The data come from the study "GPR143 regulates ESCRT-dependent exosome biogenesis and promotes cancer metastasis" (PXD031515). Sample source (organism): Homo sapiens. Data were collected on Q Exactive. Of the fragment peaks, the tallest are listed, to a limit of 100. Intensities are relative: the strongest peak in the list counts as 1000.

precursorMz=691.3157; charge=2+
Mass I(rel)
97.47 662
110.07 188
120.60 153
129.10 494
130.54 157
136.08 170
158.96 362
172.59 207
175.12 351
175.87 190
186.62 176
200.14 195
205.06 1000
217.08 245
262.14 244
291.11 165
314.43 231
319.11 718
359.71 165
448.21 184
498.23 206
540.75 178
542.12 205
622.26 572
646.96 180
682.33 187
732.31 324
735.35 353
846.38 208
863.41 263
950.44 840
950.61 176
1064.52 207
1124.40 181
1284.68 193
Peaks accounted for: {"262.14": "y2", "622.26": "y6", "735.35": "y7", "863.41": "y8", "950.44": "y9", "205.06": "b2", "319.11": "b3", "129.10": "y1-H2O", "846.38": "y8-NH3", "291.11": "a3"}
Candidates, best first:
  M[Oxidation]GNLSQLSSGEDK | secure, 99%
Mass error: -1.6 ppm
Share of listed intensity explained: 46%
Observed mass: 1380.617 Da
Order not shown by the fragments: M1-G2, S8-E11, D12-K13